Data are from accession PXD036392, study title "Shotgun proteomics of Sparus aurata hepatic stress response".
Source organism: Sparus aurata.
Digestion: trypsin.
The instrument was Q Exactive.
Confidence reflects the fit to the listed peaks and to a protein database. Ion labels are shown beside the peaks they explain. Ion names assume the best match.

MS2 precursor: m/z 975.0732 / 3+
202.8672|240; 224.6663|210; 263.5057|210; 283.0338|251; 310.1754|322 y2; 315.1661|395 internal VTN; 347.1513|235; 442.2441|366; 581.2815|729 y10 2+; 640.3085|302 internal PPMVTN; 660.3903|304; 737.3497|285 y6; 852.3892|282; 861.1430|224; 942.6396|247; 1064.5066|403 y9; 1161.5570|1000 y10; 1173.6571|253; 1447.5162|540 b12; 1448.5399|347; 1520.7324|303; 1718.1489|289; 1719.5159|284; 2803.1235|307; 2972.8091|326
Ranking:
- KPDDWDEEMDGEWEPPMVTNPDYK (toss-up, 60%)